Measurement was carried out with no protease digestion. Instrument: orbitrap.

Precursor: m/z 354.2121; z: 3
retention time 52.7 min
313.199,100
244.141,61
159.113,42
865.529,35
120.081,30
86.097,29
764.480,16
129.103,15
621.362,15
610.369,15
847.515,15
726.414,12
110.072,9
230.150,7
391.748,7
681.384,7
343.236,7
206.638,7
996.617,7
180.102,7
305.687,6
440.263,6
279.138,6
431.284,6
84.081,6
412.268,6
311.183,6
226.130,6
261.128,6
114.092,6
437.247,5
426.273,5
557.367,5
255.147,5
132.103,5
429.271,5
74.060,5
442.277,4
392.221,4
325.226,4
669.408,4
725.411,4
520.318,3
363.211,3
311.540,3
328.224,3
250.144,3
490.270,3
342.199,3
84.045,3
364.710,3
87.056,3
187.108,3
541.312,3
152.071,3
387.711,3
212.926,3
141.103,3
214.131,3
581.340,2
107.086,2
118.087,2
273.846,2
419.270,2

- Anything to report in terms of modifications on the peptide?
  Yes, this peptide carries oxidation on M8.

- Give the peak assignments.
  74.060 is immonium T, 84.081 is immonium K-NH3, 86.097 is immonium L/I, 114.092 is y1-H2O, 132.103 is y1, 226.130 is b2-H2O, 230.150 is internal TK, 244.141 is b2, 261.128 is y2-H2O, 279.138 is y2, 311.183 is y5²⁺, 313.199 is a3, 325.226 is internal TKI-H2O, 328.224 is y3-CH4SO, 343.236 is internal TKI, 391.748 is b7²⁺, 392.221 is y3, 412.268 is a4, 426.273 is internal PVTK, 440.263 is b4, 490.270 is internal TKIM(ox), 520.318 is y4, 541.312 is b5, 557.367 is y5-CH4SO, 621.362 is y5, 669.408 is b6, 764.480 is b7-H2O, 865.529 is b8-CH4SO

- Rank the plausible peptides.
  RSPVTKIM(ox)L
Match confidence: 0.99